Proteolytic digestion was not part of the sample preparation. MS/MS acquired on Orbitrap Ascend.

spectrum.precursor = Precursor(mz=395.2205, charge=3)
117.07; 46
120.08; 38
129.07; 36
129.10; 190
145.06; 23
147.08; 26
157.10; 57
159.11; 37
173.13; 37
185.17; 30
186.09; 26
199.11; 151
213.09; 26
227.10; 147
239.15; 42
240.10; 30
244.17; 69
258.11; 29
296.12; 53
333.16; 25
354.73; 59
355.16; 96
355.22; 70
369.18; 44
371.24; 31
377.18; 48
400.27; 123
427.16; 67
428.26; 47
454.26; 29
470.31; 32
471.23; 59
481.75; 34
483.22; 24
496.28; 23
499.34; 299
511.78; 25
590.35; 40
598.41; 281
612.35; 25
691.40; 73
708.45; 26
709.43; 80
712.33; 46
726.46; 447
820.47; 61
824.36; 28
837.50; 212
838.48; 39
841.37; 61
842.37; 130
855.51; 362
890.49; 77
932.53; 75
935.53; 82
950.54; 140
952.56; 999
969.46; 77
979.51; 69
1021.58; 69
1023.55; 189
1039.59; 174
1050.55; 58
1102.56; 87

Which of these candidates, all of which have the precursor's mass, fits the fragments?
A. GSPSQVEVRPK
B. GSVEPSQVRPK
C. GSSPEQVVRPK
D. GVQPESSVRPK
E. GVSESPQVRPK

The answer is GSSPEQVVRPK, option C.

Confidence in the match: near certain, 99%
Fragment matches: 117.07: a2, 129.10: y1-H2O, 145.06: b2, 199.11: internal-PE-CO, 227.10: internal-PE, 240.10: internal-EQ-H2O, 244.17: y2, 258.11: internal-EQ, 355.16: internal-PEQ, 355.22: y6-NH3++, 400.27: y3, 428.26: y7++, 499.34: y4, 598.41: y5, 709.43: y6-NH3, 726.46: y6, 837.50: y7-H2O, 838.48: y7-NH3, 855.51: y7, 935.53: y8-NH3, 952.56: y8, 1021.58: y9-H2O, 1039.59: y9